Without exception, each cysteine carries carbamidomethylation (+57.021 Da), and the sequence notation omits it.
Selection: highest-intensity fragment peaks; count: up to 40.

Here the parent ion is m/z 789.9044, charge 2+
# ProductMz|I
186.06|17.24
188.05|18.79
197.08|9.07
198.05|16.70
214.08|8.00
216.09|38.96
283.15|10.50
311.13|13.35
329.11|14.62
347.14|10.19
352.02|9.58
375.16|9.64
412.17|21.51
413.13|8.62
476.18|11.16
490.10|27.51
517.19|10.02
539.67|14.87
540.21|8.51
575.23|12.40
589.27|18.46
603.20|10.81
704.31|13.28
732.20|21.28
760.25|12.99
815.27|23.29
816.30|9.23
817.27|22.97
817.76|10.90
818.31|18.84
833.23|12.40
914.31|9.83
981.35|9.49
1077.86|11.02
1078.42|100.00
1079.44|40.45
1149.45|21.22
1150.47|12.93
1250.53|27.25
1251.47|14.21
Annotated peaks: 347.14 y3 +TVK; 476.18 y4 +E; 589.27 y5 +L; 704.31 y6 +D; 818.31 y7 +N; 981.35 y8 +Y; 1078.42 y9 +P; 539.67 y9 2+; 1149.45 y10 +A; 575.23 y10 2+; 1250.53 y11 +T; 216.09 b2 +NT; 329.11 b3 +L; 198.05 b2-H2O; 311.13 b3-H2O; 412.17 b4-H2O; 188.05 a2; 1079.44 y9 iso1; 1150.47 y10 iso1; 1251.47 y11 iso1
First choice: NTLTAPYNDLETVK
Estimated probability: 99%
Modifications: none; Formula: C69H111N17O25; Mass error: +0.3 ppm; Intensity explained: 63%; Bond coverage: 10 of 13; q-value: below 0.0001; Protein match: Glutamate-1-semialdehyde 2,1-aminomutase (hemL, Q110Z9); Protein positions: 182-195; Organism: Trichodesmium erythraeum; Measured neutral mass: 1577.794 Da; Residues the ladder does not order: N1-T2, T12-K14

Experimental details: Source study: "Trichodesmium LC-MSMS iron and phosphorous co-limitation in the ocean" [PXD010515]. Taxon: Trichodesmium erythraeum IMS101. Sample details: strain: IMS101. Protease used: trypsin. Measurements were performed with Orbitrap Fusion as the instrument. The fragment scans are low resolution (about ±0.5 m/z).